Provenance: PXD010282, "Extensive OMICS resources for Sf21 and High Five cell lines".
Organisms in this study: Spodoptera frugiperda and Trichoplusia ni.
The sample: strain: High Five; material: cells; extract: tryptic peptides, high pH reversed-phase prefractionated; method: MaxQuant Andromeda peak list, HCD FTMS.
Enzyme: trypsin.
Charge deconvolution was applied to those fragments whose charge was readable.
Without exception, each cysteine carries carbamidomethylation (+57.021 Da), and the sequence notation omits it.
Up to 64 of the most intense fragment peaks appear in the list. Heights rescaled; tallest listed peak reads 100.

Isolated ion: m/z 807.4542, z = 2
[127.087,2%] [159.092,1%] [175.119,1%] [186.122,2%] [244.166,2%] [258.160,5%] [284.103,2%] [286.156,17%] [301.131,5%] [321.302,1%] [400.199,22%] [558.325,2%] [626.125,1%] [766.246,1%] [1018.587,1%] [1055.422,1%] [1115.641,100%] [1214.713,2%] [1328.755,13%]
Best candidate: VWNVPTSQTTVILR, strong
Modified residues: none
Formula: C73H120N20O21
Calculated mass: 1612.8937 Da
Precursor mass error: +0.1 ppm
Share of listed intensity explained: 93%
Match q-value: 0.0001
Peak identities: 175.119: y1, 1018.587: y9, 1115.641: y10, 558.325: y10++, 1214.713: y11, 1328.755: y12, 286.156: b2, 400.199: b3, 258.160: a2, 301.131: internal WN, 159.092: W immonium